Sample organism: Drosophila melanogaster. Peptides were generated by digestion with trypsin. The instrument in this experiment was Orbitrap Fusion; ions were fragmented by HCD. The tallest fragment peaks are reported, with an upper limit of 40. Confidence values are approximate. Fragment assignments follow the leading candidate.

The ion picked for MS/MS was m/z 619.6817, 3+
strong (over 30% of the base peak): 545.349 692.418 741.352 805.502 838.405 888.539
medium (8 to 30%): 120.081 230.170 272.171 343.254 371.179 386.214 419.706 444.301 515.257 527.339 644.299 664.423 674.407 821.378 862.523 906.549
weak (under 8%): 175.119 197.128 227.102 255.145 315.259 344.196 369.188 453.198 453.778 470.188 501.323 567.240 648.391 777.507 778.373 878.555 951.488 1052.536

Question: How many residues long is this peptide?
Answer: Residue count: 14.

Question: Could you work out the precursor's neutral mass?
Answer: By the relation M = (m/z − 1.00728) × 3, M is 1856.023 Da.

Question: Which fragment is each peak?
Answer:
y1	175.119
y2	272.171
y3	386.214
y4	515.257
y5	644.299
y6	741.352
y6++	371.179
y7	838.405
y7++	419.706
y8	951.488
y9	1052.536
b1	343.254
b2	444.301
b3	545.349
b4	692.418
b5	805.502
b6	906.549
y2-NH3	255.145
y3-NH3	369.188
y7-NH3	821.378
b3-H2O	527.339
b4-H2O	674.407
b6-H2O	888.539
a1	315.259
a4	664.423
a5	777.507
a6	878.555
internal PE	227.102
internal PPEE	453.198
internal PEEN	470.188
internal PPEEN	567.240
imm F	120.081
whole tag	230.170

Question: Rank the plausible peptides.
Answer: (tmt)-LTTFLTLPPEENPR
How sure: very high, 99%
Competing matches: -

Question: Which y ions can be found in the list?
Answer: y1, y2, y3, y4, y5, y6, y7, y8 and y9.